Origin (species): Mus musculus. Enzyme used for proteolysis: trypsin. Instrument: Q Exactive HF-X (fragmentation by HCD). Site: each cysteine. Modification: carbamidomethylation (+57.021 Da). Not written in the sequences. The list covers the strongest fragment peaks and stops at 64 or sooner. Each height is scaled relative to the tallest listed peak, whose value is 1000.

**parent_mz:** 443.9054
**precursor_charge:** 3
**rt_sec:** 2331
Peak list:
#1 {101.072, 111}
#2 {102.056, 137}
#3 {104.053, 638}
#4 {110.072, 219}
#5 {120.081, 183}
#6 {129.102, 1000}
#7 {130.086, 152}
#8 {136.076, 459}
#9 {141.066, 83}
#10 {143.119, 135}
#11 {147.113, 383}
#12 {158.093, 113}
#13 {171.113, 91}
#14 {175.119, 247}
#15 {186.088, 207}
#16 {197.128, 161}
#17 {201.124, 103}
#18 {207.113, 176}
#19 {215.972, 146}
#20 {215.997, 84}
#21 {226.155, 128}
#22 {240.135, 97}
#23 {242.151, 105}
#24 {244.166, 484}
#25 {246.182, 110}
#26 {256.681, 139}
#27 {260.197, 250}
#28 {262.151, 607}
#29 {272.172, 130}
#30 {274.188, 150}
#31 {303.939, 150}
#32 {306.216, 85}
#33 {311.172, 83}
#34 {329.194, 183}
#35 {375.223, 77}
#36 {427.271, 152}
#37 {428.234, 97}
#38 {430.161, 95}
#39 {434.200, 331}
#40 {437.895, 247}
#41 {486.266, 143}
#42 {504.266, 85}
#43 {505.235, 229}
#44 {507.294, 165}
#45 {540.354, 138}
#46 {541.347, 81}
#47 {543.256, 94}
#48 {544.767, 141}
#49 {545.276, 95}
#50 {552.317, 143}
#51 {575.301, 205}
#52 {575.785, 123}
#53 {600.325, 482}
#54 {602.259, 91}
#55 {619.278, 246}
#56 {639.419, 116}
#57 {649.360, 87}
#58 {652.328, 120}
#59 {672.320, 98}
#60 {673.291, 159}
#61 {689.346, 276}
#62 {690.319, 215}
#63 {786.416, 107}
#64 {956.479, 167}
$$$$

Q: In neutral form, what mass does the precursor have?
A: The value is 1328.694 Da, the product of (m/z − 1.00728) and 3.

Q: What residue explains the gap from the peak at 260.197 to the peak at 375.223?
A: Measured gap 115.026 versus residue mass 115.027: a match to aspartate (D).

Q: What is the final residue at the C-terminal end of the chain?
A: Lysine (K)

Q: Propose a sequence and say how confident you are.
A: EKLQAANAEDIK
Confidence in the match: very strong
Not ruled out: none close

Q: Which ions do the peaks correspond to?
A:
- y1-18, 129.102
- y1, 147.113
- y6, 689.346
- y2, 260.197
- y5, 575.301
- y1-17, 130.086
- b5-18, 552.317
- a1, 102.056
- imm Q, 101.072
- y6-17, 672.320
- b2-18, 240.135
- y4, 504.266
- y3, 375.223
Probable second peptide in the scan: GKQLIVANAGDSR (3+, m/z 443.58): y1 175.119, y2 262.151, y4 434.200, y5 505.235, y6 619.278, b6 639.419, y7 690.319